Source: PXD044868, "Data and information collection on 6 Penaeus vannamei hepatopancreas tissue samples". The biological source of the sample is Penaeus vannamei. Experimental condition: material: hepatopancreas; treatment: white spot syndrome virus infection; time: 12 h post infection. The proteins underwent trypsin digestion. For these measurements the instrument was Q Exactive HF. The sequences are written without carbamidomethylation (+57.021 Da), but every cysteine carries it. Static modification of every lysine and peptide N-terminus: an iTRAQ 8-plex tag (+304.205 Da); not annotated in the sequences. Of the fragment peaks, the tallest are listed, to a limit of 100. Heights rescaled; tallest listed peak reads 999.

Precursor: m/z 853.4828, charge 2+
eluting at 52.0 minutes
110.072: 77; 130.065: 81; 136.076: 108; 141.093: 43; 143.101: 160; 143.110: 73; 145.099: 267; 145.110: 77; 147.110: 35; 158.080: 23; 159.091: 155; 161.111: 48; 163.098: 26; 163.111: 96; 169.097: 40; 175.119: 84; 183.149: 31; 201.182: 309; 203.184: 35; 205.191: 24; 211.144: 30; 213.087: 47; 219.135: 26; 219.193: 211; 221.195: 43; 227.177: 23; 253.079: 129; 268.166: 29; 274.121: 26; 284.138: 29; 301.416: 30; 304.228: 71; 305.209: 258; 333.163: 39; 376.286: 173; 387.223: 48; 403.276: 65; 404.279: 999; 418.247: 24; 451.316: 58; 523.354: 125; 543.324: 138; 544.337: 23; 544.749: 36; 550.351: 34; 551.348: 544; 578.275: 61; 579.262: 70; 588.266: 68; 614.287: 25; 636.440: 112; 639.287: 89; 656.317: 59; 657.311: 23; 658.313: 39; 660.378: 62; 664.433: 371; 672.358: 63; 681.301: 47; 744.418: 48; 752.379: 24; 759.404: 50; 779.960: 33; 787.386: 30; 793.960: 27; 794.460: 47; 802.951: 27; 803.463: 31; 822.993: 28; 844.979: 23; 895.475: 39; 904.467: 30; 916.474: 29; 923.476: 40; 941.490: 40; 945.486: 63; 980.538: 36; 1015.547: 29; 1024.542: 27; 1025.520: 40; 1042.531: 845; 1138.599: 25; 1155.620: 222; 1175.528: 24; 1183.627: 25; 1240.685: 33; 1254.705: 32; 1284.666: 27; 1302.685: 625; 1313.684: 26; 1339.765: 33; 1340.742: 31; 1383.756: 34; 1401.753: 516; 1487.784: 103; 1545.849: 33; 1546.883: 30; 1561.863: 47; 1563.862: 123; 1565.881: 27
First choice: VFLPWSERPAVT
Conf.: 99%
Modified residues: only the fixed ones; Chemical formula: C74[13C]7H124N19[15N]O20; Theoretical neutral mass: 1704.9506 Da; Mass error: +0.3 ppm; Intensity explained: 52%; Bonds covered: 10 of 11; Measured neutral mass: 1704.951 Da; Residues the ladder does not order: P9-A10
Interpreted peaks: 219.135 (y2), 387.223 (y4), 543.324 (y5), 672.358 (y6), 759.404 (y7), 945.486 (y8), 1042.531 (y9), 1155.620 (y10), 1302.685 (y11), 404.279 (b1), 551.348 (b2), 664.433 (b3), 660.378 (b8++), 744.418 (b10++), 793.960 (b11++), 1025.520 (y9-NH3), 1138.599 (y10-NH3), 1284.666 (y11-H2O), 376.286 (a1), 523.354 (a2), 636.440 (a3), 844.979 (parent-NH3++), 169.097 (internal PA), 183.149 (internal LP-CO), 211.144 (internal LP), 268.166 (internal PAV), 274.121 (internal WS), 284.138 (internal PW), 656.317 (internal PWSER), 159.091 (W immonium), 794.460 (b11++ isotope)